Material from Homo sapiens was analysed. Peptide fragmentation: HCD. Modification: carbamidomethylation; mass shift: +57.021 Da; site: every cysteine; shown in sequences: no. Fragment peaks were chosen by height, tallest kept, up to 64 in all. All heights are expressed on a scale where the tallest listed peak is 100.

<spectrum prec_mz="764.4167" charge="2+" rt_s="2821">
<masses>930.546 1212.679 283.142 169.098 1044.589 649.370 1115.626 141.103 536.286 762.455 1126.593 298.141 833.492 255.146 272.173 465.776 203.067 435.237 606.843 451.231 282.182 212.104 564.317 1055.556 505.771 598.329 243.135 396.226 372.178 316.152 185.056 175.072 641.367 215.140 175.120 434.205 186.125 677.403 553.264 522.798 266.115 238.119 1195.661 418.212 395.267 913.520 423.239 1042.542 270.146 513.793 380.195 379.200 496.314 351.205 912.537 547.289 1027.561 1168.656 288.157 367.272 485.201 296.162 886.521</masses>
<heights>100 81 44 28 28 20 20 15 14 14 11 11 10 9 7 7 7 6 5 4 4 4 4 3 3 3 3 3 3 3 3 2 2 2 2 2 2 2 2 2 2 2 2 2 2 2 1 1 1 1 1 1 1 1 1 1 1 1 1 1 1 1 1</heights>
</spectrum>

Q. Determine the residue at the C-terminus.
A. R = arginine.

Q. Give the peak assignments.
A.
930.546: y8
1212.679: y11
283.142: PAN internal
169.098: PA internal
1044.589: y9
649.370: y5
1115.626: y10
141.103: PA-CO internal
536.286: y4
762.455: y6
298.141: b3-H2O
833.492: y7
255.146: y2-NH3
272.173: y2
465.776: y8²⁺
203.067: b2
435.237: y3
606.843: y11²⁺
451.231: PANPA internal
282.182: IPA internal
212.104: NP internal
564.317: PANPAL internal
598.329: y11-NH3²⁺
396.226: IPAN internal
316.152: b3
185.056: b2-H2O
175.072: a2
215.140: LT internal
175.120: y1
522.798: y9²⁺
1195.661: y11-NH3
418.212: y3-NH3
395.267: PALL internal
913.520: y8-NH3
513.793: y9-H2O²⁺
380.195: PANP internal
496.314: PALLT internal
912.537: y8-H2O
1027.561: y9-NH3
288.157: a3

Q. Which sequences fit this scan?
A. DSIPANPALLTYPR
ID confidence: 99%
Next best: none close

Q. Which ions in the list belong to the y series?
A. y1, y2, y3, y4, y5, y6, y7, y8, y9, y10 and y11.